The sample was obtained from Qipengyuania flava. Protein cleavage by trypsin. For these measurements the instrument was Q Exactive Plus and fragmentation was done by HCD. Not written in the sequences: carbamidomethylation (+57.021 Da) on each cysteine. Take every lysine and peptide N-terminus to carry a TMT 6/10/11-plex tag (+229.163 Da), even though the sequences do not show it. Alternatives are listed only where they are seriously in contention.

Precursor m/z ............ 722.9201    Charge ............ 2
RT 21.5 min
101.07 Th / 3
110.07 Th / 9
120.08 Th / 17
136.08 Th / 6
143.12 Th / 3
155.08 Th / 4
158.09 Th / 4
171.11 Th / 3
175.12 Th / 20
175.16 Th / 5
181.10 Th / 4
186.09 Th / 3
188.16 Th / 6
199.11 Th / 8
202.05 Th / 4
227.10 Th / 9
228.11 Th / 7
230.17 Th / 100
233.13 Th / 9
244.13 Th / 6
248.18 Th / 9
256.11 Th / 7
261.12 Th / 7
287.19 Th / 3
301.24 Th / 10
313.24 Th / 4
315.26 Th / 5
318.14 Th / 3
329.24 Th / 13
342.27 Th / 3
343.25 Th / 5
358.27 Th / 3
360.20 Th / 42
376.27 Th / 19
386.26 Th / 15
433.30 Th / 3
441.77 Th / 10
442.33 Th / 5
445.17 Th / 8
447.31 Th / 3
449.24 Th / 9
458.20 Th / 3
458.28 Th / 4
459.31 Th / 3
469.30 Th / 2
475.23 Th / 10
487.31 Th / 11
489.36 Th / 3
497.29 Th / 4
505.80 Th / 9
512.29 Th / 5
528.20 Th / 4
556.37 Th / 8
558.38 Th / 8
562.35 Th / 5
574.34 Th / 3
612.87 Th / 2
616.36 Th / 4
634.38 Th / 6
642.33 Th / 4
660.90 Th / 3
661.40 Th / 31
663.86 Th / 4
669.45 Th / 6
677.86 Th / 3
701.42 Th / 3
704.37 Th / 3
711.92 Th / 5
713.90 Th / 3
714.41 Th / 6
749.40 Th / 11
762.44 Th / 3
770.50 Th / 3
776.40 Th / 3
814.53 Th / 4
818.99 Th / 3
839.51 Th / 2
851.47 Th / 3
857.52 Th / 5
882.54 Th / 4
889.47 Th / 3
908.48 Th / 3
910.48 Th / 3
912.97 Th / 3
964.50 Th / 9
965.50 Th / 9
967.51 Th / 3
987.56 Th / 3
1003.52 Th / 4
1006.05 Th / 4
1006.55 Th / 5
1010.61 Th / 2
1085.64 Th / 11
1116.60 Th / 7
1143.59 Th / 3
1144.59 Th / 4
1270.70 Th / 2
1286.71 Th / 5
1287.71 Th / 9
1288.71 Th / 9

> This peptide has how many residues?
Residues: 11.

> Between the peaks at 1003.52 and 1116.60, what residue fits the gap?
Subtraction gives 113.08, which matches the residue mass of leucine or isoleucine (L/I) (113.08).

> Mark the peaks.
m/z 230.17: cleaved tag
m/z 360.20: y3
m/z 175.12: y1
m/z 329.24: b1
m/z 1085.64: b8
m/z 301.24: a1
m/z 475.23: y4
m/z 556.37: b3
m/z 1116.60: y10
m/z 714.41: precursor-NH3^2
m/z 669.45: b4
m/z 442.33: b2
m/z 857.52: b6
m/z 158.09: y1-NH3
m/z 1003.52: y9
m/z 889.47: y8
m/z 101.07: immonium Q
m/z 776.40: y7
m/z 458.20: y4-NH3
m/z 770.50: b5
m/z 713.90: precursor-H2O^2
m/z 1270.70: b10
m/z 839.51: b6-H2O

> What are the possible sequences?
* VINITSIDGQR [99%]

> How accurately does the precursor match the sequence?
The theoretical value, m/z 722.9197, yields a relative error of +0.6 ppm.